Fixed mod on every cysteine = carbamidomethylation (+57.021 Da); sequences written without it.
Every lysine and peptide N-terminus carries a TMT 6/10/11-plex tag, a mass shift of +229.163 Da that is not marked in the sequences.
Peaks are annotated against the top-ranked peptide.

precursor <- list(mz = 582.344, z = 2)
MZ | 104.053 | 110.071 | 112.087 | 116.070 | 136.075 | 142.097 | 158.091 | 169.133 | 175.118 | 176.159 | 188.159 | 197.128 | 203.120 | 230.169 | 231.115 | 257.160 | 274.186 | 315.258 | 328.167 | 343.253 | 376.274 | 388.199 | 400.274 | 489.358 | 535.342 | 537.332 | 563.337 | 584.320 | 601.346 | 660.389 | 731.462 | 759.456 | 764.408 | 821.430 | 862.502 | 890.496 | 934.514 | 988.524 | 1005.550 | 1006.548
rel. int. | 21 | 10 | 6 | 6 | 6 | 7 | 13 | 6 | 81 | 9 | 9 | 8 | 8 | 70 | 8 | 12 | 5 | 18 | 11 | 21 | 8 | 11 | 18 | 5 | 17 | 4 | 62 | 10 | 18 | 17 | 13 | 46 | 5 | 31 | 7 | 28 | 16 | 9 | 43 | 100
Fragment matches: 104.053 -> immonium M | 112.087 -> immonium R-NH3 | 136.075 -> immonium Y | 158.091 -> y1-NH3 | 169.133 -> internal PV-CO | 175.118 -> y1 | 197.128 -> internal PV | 203.120 -> internal VM-CO | 230.169 -> whole tag | 231.115 -> internal VM | 257.160 -> y2-NH3 | 274.186 -> y2 | 315.258 -> a1 | 328.167 -> internal PVM | 343.253 -> b1 | 388.199 -> y3-NH3 | 400.274 -> b2 | 535.342 -> a3 | 563.337 -> b3 | 584.320 -> y5-NH3 | 601.346 -> y5 | 660.389 -> b4 | 731.462 -> a5 | 759.456 -> b5 | 764.408 -> y6 | 821.430 -> y7 | 862.502 -> a6 | 890.496 -> b6
Peptide: LGYPVMVR [near certain, 99%]
Mods: only the fixed ones; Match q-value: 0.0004; Precursor neutral mass: 1162.673 Da; Residues the ladder does not order: none

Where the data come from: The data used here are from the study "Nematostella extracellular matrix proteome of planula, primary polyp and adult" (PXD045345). Sampled organism(s): Nematostella vectensis. Conditions of this sample: material: decellularized mesoglea (extracellular matrix). Protein digestion was performed with trypsin. Spectra were acquired on Q Exactive.